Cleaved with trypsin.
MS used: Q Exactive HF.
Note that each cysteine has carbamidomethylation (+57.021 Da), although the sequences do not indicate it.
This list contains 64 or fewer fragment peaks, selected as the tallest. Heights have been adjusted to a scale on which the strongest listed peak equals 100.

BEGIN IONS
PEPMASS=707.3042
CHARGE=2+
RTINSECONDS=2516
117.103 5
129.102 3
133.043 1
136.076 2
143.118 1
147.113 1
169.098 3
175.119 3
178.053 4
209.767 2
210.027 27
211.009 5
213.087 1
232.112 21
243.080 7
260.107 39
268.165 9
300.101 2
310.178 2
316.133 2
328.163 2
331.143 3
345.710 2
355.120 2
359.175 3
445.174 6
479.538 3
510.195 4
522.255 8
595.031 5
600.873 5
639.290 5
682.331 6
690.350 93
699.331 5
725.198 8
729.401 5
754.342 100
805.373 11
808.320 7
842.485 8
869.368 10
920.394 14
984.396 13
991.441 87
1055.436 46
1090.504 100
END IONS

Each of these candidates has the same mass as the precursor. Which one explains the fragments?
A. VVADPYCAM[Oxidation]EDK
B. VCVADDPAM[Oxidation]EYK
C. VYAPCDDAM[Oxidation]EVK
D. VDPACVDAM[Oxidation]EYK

Candidate B, VCVADDPAM[Oxidation]EYK. Matching the b and y ions to the spectrum gives 1 for A, 8 for B, 2 for C and 2 for D.

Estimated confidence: high, 99%
Labelled peaks:
- y6, 754.342
- y10-64, 1090.504
- y6-64, 690.350
- y9-64, 991.441
- y9, 1055.436
- b2, 260.107
- a2, 232.112
- y8-64, 920.394
- y8, 984.396
- y7-64, 805.373
- y7, 869.368
- y4-64, 522.255
- int. PAM[Oxidation]E, 445.174
- int. CVA, 331.143
- y1-18, 129.102
- b3, 359.175
- y2, 310.178
- int. PAM[Oxidation], 316.133
- imm(Y), 136.076
- imm(C(cam)), 133.043
- y1, 147.113